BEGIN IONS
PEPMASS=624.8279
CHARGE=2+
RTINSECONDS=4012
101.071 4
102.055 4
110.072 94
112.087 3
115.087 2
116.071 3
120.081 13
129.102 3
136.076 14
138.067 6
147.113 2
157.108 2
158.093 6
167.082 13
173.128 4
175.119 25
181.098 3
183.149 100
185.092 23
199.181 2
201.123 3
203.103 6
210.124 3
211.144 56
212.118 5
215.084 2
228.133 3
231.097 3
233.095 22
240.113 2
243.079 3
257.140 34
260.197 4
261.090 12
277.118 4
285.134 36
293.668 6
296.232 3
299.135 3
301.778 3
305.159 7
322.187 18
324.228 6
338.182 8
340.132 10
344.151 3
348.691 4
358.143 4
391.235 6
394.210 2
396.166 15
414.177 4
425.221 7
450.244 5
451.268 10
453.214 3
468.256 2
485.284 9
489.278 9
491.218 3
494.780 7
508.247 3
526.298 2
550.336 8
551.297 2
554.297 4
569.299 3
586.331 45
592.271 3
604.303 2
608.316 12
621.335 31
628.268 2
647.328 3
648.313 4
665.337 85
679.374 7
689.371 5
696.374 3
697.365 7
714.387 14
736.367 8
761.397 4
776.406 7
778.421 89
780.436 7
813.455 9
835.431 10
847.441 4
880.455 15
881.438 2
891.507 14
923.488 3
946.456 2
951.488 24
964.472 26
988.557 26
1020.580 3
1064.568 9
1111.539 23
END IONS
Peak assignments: 102.06 a1 | 112.09 Imm-R-NH3 | 120.08 Imm-F | 157.11 y1-H2O | 158.09 y1-NH3 | 175.12 y1 | 228.13 internal-IGG | 233.10 a2 | 243.08 b2-H2O | 261.09 b2 | 305.16 y2-NH3 | 322.19 y2 | 324.23 internal-PII | 340.13 b3-H2O | 358.14 b3 | 450.24 y4 | 453.21 b4-H2O | 494.78 y10++ | 551.30 y5 | 608.32 y6 | 647.33 y7-H2O | 648.31 y7-NH3 | 665.34 y7 | 761.40 y8-NH3 | 778.42 y8 | 891.51 y9 | 988.56 y10
Top hit: EMPIIGGTGAFR (very likely, 90%)
Modifications: none; Molecular formula: C55H89N15O16S; Monoisotopic mass: 1247.6332 Da; Error: +6.4 ppm; Explained intensity: 32%; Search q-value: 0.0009

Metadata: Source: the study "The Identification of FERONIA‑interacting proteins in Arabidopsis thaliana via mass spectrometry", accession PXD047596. The sample is from Arabidopsis thaliana. Immunoprecipitated proteins on beads denatured in GdmCl, filter-aided trypsin digestion, C18 StageTip desalting; nanoLC C18 90 min gradient, Orbitrap data-dependent top-20 HCD MS/MS. Protease used: trypsin. Which instrument and fragmentation? Q Exactive HF-X and HCD.